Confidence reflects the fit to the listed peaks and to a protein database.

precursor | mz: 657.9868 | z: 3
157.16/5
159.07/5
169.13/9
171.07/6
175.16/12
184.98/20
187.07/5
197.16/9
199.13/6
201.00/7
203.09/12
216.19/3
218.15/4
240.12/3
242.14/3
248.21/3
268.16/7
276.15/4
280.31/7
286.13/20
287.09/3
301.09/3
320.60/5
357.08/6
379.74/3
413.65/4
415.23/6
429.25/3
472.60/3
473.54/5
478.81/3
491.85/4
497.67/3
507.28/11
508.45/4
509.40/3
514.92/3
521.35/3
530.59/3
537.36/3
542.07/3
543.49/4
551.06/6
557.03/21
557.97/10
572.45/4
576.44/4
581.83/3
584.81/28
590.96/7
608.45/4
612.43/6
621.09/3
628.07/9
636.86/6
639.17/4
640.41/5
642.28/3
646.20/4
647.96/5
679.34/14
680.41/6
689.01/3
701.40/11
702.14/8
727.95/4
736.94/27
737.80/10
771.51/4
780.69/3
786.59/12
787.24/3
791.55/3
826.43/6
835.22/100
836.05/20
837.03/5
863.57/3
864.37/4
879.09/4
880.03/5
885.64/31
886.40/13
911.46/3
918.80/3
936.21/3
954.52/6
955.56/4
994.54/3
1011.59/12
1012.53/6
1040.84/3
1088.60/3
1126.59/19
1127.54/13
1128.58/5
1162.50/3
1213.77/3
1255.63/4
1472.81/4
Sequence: TTTPVAFKDGGAFGDGTMAK
Match confidence: confident
Modified residues: none
Calculated mass: 1970.9408 Da
Precursor error: -1.1 ppm
Bonds covered: 13 of 19
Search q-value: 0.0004
Source protein: Cellulosome anchoring protein cohesin region (Ccel_0728, B8I7V0)
Taxon: Ruminiclostridium cellulolyticum
Order taken from the database: G11-A12, G14-D15, G16-M18, A19-K20
Fragment assignments: a2 or y3++ 175.16, b2 203.09, y2 218.15, a3 276.15, b3-H2O 286.13, y5 507.28, y5 M+1 508.45, y17+++ 557.03, y18-H2O+++ 584.81, y13++ 628.07, y7 679.34, y7 M+1 680.41, y14++ 701.40, y15++ 736.94, y16++ 786.59, y8 826.43, y17++ 835.22, y18++ 885.64, y10 954.52, y10 M+1 955.56, y11 1011.59, y11 M+1 1012.53, y12 1126.59, y12 M+1 1127.54, y15 1472.81

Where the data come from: The protein sample was treated with trypsin for digestion. Mass spectrometer LTQ Orbitrap Elite, fragmentation HCD. MS2 resolution: low (0.5 m/z tolerance).